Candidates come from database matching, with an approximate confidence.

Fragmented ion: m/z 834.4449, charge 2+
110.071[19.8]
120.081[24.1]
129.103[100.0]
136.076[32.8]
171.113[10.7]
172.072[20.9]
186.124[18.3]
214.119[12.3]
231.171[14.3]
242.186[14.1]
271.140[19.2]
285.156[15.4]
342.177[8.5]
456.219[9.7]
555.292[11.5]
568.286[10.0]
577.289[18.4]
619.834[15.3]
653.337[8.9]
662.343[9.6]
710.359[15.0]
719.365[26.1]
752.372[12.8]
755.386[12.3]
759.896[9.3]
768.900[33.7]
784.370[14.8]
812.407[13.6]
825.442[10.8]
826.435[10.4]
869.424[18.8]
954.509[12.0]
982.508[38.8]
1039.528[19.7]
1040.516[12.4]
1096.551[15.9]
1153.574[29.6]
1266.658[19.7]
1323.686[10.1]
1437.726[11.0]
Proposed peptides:
  LKGGGGGGGGGGGLGGGLGNVL | secure
Mods: none
Elemental formula: C69H118N24O24
Calculated mass: 1666.8751 Da
Mass error: +0.1 ppm
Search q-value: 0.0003
Protein match: Calpain small subunit 1 (CAPNS1, P04632)
Location: 8-29
Residues whose order the peaks leave open: L1-K2
Identified fragments: internal GL 171.113 | internal GN 172.072 | internal KG 186.124 | internal NV 214.119 | y2 231.171 | b2 242.186 | internal GNV 271.140 | internal LGN 285.156 | internal GLGN 342.177 | b17-H2O^2+ 568.286 | b17^2+ 577.289 | b19-H2O^2+ 653.337 | b19^2+ 662.343 | b20-H2O^2+ 710.359 | b20^2+ 719.365 | b11 755.386 | b21-H2O^2+ 759.896 | b21^2+ 768.900 | b12 812.407 | prec-H2O^2+ 825.442 | b13 869.424 | a14 954.509 | b14 982.508 | b15 1039.528 | b16 1096.551 | b17 1153.574 | b18 1266.658 | b19 1323.686 | b20 1437.726

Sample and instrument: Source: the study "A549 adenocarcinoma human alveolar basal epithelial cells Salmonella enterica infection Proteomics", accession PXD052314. The study covers Escherichia coli and Homo sapiens. A549 cells infected with Salmonella enterica; MAPP proteasome-peptide isolation, proteasome pull-down and whole-cell extract; trypsin digestion for shotgun; label-free LC-MS/MS on Orbitrap Exploris 480. Digestion: none; peptides measured without protease treatment. The instrument was Orbitrap Exploris 480, and the fragmentation method was HCD.